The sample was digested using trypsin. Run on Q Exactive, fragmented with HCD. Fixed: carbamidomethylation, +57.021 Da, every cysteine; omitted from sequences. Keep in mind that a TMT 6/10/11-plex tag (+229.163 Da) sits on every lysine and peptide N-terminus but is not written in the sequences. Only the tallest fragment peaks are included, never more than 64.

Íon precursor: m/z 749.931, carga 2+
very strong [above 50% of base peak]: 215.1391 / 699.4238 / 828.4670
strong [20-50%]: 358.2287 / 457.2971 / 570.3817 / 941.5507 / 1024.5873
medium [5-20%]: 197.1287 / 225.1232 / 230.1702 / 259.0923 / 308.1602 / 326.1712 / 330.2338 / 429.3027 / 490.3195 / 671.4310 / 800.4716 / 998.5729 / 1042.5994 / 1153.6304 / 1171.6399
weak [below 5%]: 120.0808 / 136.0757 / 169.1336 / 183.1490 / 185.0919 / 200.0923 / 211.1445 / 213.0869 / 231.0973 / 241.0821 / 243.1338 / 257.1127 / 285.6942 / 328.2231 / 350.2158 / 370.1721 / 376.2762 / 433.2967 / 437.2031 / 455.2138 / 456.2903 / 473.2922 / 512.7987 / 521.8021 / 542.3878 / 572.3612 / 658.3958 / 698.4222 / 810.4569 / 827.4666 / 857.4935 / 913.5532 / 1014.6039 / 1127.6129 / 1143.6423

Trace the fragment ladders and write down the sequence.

The 2+ precursor ion, m/z 749.931, has neutral mass 1497.847 Da.

Take a proton (1.007) as the start and read the b series from the N-terminus:
b1 358.2287: +357.2214 = Q with the terminal +229.16
b2 457.2971: +99.0684 = V
b3 570.3817: +113.0846 = L/I
b4 699.4238: +129.0421 = E
b5 828.4670: +129.0432 = E
b6 941.5507: +113.0837 = L/I
b7 1042.5994: +101.0487 = T
b8 1171.6399: +129.0405 = E
How far from the last b ion to MH+ minus water? 309.20 = an unassigned stretch

Combined: QVLEELTE(309.20 Da). These steps give only the mass of each gap. L = Leu or Ile.

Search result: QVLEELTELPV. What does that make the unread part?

The gap of 309.20 is LPV, calculated 309.205.
Whole peptide: calculated 1497.849 Da, measured 1497.847.

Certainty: very strong
Peak annotations: int LP-CO = 183.15, y2-H2O = 197.13, int LP = 211.14, int TE-H2O = 213.09, y2 = 215.14, int LE-H2O = 225.12, cleaved tag = 230.17, int TE = 231.10, int EE-H2O = 241.08, int LE = 243.13, int EE = 259.09, y3 = 328.22, a1 = 330.23, b1 = 358.23, a2 = 429.30, b2 = 457.30, a3 = 542.39, b3 = 570.38, a4 = 671.43, b4 = 699.42, a5 = 800.47, b5-H2O = 810.46, b5 = 828.47, a6 = 913.55, b6 = 941.55, a7 = 1014.60, b7-H2O = 1024.59, b7 = 1042.60, a8 = 1143.64, b8-H2O = 1153.63, b8 = 1171.64